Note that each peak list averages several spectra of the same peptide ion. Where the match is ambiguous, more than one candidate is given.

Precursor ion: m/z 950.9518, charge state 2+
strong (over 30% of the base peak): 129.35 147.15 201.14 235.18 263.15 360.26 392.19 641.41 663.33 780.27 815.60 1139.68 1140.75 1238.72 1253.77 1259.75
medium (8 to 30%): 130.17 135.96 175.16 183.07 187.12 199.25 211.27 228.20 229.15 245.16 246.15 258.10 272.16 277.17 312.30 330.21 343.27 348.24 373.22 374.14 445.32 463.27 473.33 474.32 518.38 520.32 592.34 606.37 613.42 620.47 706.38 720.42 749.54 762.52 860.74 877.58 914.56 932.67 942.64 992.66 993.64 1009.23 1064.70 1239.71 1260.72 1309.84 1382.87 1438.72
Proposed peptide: DFEAEAVFDQEFINVK
Assignment confidence: 99%
Mods: none
Formula: C87H125N19O29
Share of listed intensity explained: 46%
Backbone bonds with an ion: 13 of 15
Residues whose order the peaks leave open: D1-F2, N14-V15
Labelled peaks:
| m/z | ion |
|---|---|
| 147.15 | y1 |
| 228.20 | y2-H2O |
| 235.18 | a2 |
| 245.16 | b2-H2O |
| 263.15 | b2 |
| 343.27 | y3-NH3 |
| 360.26 | y3 |
| 392.19 | b3 |
| 445.32 | b4-H2O |
| 463.27 | b4 |
| 473.33 | y4 |
| 592.34 | b5 |
| 620.47 | y5 |
| 663.33 | b6 |
| 749.54 | y6 |
| 762.52 | b7 |
| 877.58 | y7 |
| 992.66 | y8 |
| 993.64 | y8 M+1 |
| 1139.68 | y9 |
| 1140.75 | y9 M+1 |
| 1238.72 | y10 |
| 1239.71 | y10 M+1 |
| 1309.84 | y11 |
| 1438.72 | y12 |

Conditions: Organism(s): Zea mays. Fragment ions were generated by HCD. Low-resolution MS/MS; allow 0.5 m/z on fragment masses.